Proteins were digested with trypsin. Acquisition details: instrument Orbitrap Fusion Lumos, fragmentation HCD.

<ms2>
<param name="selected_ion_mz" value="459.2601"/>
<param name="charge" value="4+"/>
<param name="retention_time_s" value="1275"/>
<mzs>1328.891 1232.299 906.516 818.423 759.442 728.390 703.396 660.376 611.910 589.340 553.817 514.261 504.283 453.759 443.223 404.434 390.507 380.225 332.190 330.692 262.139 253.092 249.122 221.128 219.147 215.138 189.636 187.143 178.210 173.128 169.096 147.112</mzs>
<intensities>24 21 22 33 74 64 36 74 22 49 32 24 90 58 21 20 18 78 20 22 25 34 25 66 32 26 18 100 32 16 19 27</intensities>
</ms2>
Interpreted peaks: 147.112 (y1) | 187.143 (a2) | 215.138 (b2) | 221.128 (internal TF-CO) | 249.122 (internal TF) | 330.692 (y6++) | 332.190 (y3) | 380.225 (y7++) | 443.223 (internal KEGQ) | 453.759 (y8++) | 504.283 (y9++) | 553.817 (y10++) | 589.340 (y5) | 660.376 (y6) | 728.390 (b7) | 759.442 (y7) | 906.516 (y8)
Top candidate: TLKEGQAVTFVATRGQK (confidence 99%)
PTMs: none
Formula: C80H136N24O25
Calculated monoisotopic mass: 1833.0108 Da
Bonds covered: 9 of 16
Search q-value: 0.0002
Precursor neutral mass: 1833.011 Da